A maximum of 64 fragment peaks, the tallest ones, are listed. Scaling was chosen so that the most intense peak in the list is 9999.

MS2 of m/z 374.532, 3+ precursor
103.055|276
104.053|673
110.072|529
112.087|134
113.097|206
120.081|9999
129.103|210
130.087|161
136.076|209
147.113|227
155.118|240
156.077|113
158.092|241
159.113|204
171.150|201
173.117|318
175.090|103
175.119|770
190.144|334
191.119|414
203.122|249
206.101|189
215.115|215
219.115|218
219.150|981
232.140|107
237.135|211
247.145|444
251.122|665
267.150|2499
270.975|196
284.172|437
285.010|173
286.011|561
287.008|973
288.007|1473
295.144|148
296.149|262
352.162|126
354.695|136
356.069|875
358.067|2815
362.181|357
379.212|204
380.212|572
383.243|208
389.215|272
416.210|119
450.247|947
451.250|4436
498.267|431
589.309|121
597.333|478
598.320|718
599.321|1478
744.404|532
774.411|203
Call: FVMFVDVHK - very high, 99%
Modifications: none
Calculated monoisotopic mass: 1120.5739 Da
Matched intensity: 45%
Cleavages seen: 7 of 8
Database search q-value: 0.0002
Protein match: Cilia- and flagella-associated protein 44 (CFAP44, Q57WH1)
Location: 56-64
Peak assignments: imm. M at 104.053; imm. H at 110.072; imm. F at 120.081; y1-H2O at 129.103; y1-NH3 at 130.087; y1 at 147.113; a2 at 219.150; internal-VH at 237.135; b2 at 247.145; y2-NH3 at 267.150; y2 at 284.172; internal-DVH at 352.162; y3 at 383.243; y4 at 498.267; y5 at 597.333; y6 at 744.404

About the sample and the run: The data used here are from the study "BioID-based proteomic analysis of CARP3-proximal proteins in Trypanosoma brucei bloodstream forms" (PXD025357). This one is from Trypanosoma brucei. Experimental condition: material: cells; time: bloodstream form. The proteins were cleaved with trypsin. Instrument = Q Exactive. Fragments with a clear isotope pattern were recalculated as singly charged ions.